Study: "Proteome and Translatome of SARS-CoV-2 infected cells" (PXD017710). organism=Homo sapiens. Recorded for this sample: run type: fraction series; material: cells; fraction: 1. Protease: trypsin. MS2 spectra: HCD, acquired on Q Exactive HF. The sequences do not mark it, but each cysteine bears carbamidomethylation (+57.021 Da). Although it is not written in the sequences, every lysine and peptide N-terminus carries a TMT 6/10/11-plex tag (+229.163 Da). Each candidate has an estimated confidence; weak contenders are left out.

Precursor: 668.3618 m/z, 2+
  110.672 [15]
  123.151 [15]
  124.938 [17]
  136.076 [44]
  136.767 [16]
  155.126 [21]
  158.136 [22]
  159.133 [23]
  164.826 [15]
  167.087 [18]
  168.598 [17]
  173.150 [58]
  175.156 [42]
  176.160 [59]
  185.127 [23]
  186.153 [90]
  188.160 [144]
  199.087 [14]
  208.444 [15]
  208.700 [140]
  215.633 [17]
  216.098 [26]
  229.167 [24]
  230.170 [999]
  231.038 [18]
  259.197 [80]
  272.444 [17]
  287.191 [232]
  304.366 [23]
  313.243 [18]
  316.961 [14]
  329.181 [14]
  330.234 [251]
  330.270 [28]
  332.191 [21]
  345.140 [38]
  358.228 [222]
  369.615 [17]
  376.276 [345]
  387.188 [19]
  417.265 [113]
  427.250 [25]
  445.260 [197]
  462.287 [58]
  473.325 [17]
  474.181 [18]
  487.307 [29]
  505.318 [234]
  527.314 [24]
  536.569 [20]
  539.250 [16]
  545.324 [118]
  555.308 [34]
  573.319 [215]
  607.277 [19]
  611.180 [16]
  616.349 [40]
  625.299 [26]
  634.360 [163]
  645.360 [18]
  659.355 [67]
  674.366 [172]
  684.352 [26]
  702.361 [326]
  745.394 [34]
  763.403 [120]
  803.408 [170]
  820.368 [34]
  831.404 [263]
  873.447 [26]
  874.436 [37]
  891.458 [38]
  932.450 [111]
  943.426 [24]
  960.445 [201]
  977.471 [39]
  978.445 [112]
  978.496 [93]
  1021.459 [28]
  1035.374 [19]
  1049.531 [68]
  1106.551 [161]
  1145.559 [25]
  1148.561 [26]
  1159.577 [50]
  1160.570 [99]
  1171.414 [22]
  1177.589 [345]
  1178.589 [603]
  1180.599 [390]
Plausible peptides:
* GASQEEEK | 99%
Mods: only the fixed ones | Elemental formula: C50[13C]8H96N12[15N]2O21 | Theoretical neutral mass: 1334.7084 Da | Matched intensity: 62% | Cleavages seen: 7 of 7 | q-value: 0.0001 | Source protein: Scinderin (SCIN, Q9Y6U3) | Position in protein: 557-564 | Protein's organism: Homo sapiens | Neutral mass: 1334.709 Da
Annotation:
216.10 → internal-SQ
230.17 → intact tag
259.20 → a1
287.19 → b1
330.23 → a2
345.14 → internal-SQE
358.23 → b2
376.28 → y1
417.27 → a3
427.25 → b3-H2O
445.26 → b3
474.18 → internal-SQEE
487.31 → y2-H2O
505.32 → y2
545.32 → a4
555.31 → b4-H2O
573.32 → b4
616.35 → y3-H2O
634.36 → y3
659.36 → precursor-H2O 2+
674.37 → a5
684.35 → b5-H2O
702.36 → b5
745.39 → y4-H2O
763.40 → y4
803.41 → a6
831.40 → b6
873.45 → y5-H2O
874.44 → y5-NH3
891.46 → y5
932.45 → a7
943.43 → b7-NH3
960.45 → b7
978.50 → y6
1049.53 → y7